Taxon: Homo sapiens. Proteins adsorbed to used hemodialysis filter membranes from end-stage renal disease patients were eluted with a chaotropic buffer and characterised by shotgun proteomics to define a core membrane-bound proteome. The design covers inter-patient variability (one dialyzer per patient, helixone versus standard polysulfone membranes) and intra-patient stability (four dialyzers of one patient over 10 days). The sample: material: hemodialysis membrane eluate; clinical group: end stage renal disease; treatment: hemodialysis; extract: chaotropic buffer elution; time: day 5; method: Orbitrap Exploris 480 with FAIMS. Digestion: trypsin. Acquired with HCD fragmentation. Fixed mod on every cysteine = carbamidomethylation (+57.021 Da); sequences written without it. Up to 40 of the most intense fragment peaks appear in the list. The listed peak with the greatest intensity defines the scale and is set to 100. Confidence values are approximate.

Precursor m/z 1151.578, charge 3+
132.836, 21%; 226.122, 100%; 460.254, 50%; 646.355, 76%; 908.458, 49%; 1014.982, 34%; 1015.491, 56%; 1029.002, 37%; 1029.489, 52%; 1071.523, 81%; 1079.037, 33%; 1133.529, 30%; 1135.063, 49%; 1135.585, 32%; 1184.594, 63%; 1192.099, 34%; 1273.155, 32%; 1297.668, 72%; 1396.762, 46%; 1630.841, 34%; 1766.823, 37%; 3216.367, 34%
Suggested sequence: LTSLSDRYVSHFETEGPHVLLYFDSVPTSR
P(correct): 90%
Runners-up: nothing close
Calculated monoisotopic mass: 3451.7048 Da
Matched intensity: 61%
Cleavages seen: 8 of 29
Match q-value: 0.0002
Order not fixed by the main ion series: L1-G16, P17-H18, F23-D24, S25-V26, P27-R30
Explained peaks: y4 460.254; y6 646.355; y8 908.458; y18-NH3^2+ 1015.491; b18^2+ 1029.002; y9 1071.523; b20^2+ 1135.063; y10 1184.594; b22^2+ 1273.155; y11 1297.668; y12 1396.762; y14 1630.841